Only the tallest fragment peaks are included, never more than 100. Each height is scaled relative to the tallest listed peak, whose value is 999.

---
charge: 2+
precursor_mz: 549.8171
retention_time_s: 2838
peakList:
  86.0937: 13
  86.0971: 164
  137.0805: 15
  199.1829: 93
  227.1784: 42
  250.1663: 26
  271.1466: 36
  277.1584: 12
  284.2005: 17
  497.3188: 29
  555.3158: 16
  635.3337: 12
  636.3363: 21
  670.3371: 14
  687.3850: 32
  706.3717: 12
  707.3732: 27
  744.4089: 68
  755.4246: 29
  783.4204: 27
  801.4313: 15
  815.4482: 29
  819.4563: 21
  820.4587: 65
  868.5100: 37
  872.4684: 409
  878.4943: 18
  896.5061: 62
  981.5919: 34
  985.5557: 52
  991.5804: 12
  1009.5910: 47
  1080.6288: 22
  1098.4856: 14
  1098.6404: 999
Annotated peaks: [(687.39, "y7"), (744.41, "y8 +G"), (815.45, "y9 +A"), (872.47, "y10 +G"), (985.56, "y11 +L"), (227.18, "b2 +LL"), (284.20, "b3 +G"), (896.51, "b10"), (1009.59, "b11 +L"), (878.49, "b10-H2O"), (991.58, "b11-H2O"), (199.18, "a2"), (868.51, "a10"), (981.59, "a11"), (1098.64, "parent"), (86.10, "imm(L/I)")]
Ranked matches: {"LLGAGPRGSSLA": "99%"}
Modified residues: none; Error: +0.3 ppm; Share of listed intensity explained: 83%; Backbone bonds with an ion: 7 of 11; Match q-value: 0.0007; From protein: Delta and Notch-like epidermal growth factor-related receptor (DNER, Q8NFT8); Position in protein: 23-34; Species: Homo sapiens; Observed mass: 1097.620 Da; Residues the ladder does not order: P6-S10

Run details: Sample from Homo sapiens. Conditions of this sample: run type: fraction series; strain: SK-N-MC expressing HLA-A*02:01; material: cells; health: Ewing sarcoma; treatment: untreated; extract: HLA class I peptides (bb7.2 immunoprecipitation); fraction: 6. Protease digestion: not performed. Tandem mass spectra were obtained on Orbitrap Fusion.